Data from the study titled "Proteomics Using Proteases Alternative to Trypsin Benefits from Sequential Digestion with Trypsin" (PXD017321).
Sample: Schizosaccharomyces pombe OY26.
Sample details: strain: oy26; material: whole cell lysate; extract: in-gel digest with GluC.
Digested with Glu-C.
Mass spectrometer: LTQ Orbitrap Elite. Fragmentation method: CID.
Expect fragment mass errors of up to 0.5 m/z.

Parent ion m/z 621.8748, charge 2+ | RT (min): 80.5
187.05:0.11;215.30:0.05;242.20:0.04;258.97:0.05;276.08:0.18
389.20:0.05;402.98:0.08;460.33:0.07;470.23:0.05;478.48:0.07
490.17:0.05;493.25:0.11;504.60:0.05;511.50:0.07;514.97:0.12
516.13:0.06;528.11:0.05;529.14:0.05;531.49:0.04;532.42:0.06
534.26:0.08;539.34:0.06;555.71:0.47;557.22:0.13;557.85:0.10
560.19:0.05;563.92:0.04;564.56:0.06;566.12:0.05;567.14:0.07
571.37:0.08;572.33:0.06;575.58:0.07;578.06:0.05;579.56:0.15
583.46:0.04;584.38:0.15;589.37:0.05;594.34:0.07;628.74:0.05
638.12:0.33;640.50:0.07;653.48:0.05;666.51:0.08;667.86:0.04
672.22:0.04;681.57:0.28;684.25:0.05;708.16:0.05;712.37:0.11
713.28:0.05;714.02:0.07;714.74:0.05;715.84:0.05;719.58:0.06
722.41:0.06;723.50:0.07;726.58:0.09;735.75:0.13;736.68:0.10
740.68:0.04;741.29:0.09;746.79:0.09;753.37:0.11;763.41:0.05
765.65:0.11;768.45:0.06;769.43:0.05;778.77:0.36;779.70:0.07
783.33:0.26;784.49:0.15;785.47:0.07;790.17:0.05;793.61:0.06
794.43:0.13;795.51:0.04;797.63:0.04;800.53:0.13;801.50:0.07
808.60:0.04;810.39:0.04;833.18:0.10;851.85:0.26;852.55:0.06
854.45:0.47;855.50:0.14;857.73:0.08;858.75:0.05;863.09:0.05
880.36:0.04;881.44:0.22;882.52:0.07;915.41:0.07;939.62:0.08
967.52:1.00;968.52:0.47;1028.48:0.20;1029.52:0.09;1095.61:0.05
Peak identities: a2 (187.05); y2 (276.08); y3 (389.20); y4 (460.33); y9²⁺ (514.97); b6 (712.37); b6+i (713.28); b7 (783.33); b7+i (784.49); y7 (800.53); y7+i (801.50); b8 (854.45); b8+i (855.50); y8 (915.41); b9 (967.52); b9+i (968.52); y9 (1028.48); y9+i (1029.52); b10 (1095.61)
Ranking:
  TIIDRIAALKE, 99%
PTMs: none; Formula: C55H99N15O17; Intensity explained: 35%; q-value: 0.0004; Species: Schizosaccharomyces pombe; Observed mass: 1241.735 Da; Order taken from the database: T1-I2, R5-I6